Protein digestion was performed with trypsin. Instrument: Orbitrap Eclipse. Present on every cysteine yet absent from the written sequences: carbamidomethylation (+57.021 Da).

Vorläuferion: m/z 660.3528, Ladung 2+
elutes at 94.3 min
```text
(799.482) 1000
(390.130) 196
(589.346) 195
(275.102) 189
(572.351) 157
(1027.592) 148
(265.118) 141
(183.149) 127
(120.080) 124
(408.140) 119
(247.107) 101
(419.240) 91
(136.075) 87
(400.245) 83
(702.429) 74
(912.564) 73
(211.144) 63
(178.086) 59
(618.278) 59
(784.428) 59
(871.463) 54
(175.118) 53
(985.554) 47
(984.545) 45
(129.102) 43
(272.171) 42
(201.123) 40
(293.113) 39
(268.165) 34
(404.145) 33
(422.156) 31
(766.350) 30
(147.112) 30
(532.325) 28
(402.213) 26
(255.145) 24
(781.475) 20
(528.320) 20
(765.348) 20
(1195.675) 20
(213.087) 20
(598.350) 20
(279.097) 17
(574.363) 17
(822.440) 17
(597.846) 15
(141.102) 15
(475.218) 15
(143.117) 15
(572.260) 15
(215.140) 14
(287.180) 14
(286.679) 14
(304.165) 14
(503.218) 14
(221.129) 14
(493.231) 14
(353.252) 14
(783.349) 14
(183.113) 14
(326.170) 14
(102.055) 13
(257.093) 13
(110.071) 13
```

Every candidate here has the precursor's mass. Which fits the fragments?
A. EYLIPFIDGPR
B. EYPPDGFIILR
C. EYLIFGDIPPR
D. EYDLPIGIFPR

Option D. The matched b and y ions number 4 for A, 3 for B, 4 for C and 13 for D.

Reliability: very high
Assignments: y1 at 175.118 | y2 at 272.171 | y3 at 419.240 | y4 at 532.325 | y5 at 589.346 | y6 at 702.429 | y7 at 799.482 | y7++ at 400.245 | y8 at 912.564 | y9 at 1027.592 | b2 at 293.113 | b3 at 408.140 | b5 at 618.278 | y2-NH3 at 255.145 | y3-NH3 at 402.213 | b2-H2O at 275.102 | b3-H2O at 390.130 | b4-H2O at 503.218 | a1 at 102.055 | a2 at 265.118 | internal-LP-CO at 183.149 | internal-LP at 211.144 | internal-PIG at 268.165 | internal-YD at 279.097 | internal-DLP at 326.170 | internal-PIGIF at 528.320 | Imm-F at 120.080 | Imm-Y at 136.075